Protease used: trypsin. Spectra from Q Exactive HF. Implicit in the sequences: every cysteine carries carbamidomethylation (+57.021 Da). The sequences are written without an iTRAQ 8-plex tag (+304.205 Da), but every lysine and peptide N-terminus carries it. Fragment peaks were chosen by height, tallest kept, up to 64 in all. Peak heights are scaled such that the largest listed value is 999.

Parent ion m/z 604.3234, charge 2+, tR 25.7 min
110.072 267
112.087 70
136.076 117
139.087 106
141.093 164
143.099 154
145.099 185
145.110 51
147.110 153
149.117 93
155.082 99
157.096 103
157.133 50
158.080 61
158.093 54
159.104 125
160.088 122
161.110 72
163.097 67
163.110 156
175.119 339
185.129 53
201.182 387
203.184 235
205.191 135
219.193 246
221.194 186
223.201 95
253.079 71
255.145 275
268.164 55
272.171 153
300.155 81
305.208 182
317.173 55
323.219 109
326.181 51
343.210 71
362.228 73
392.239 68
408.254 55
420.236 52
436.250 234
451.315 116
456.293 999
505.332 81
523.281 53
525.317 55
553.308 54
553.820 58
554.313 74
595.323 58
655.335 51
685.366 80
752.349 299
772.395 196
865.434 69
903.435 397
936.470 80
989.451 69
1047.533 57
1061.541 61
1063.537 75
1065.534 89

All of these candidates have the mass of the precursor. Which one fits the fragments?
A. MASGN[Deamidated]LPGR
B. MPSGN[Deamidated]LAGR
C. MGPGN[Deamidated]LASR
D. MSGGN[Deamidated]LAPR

D, namely MSGGN[Deamidated]LAPR. Ion types: b and y; matched: 3 for A, 3 for B, 3 for C and 11 for D.

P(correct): 0.95
Identified fragments: 175.119 -> y(1), 272.171 -> y(2), 343.210 -> y(3), 456.293 -> y(4), 685.366 -> y(7), 772.395 -> y(8), 436.250 -> b(1), 523.281 -> b(2), 752.349 -> b(5), 865.434 -> b(6), 936.470 -> b(7), 158.093 -> y(1)-NH3, 255.145 -> y(2)-NH3, 326.181 -> y(3)-NH3, 408.254 -> a(1), 595.323 -> p-H2O^2, 300.155 -> internal N[Deamidated]LA, 112.087 -> imm R-NH3